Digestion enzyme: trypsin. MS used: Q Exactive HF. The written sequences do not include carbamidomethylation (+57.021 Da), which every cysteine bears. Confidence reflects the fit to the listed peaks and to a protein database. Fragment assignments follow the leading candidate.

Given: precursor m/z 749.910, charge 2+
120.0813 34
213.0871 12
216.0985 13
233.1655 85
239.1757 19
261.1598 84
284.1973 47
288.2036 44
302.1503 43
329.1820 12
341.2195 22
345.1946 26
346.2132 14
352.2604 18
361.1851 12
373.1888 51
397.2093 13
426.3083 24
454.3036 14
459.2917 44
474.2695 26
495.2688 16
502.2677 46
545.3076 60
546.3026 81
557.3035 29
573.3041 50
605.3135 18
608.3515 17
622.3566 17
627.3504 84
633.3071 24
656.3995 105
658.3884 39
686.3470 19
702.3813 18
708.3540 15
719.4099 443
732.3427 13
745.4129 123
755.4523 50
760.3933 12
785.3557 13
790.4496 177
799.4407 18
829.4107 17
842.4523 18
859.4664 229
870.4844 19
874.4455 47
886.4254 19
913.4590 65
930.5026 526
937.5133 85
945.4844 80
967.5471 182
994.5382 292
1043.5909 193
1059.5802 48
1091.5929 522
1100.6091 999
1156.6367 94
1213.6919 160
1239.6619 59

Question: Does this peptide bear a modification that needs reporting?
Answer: No, none to report.

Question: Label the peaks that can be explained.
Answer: 346.21 (y3 +QAK), 459.29 (y4 +L), 622.36 (y5 +Y), 719.41 (y6 +P), 790.45 (y7 +A), 937.51 (y8 +F), 994.54 (y9 +G), 1091.59 (y10 +P), 546.30 (y10(2+)), 261.16 (b2 +IF), 329.18 (y3-NH3), 702.38 (y6-NH3), 233.17 (a2), 302.15 (int(FPG)), 373.19 (int(PGFA)), 502.27 (int(PYLQ)), 573.30 (int(PYLQA)), 633.31 (int(PGFAPY)), 120.08 (imm(F))

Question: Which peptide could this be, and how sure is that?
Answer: IFFPGFAPYLQAK [firm, 99%]
Likely also present: LGLLGLANSLAIEGR/2 at m/z 748.95, with 284.20 (b3), 361.19 (y3), 454.30 (b5), 474.27 (y4), 545.31 (y5), 658.39 (y6), 859.47 (y8), 930.50 (y9), 1043.59 (y10), 1100.61 (y11), 1213.69 (y12)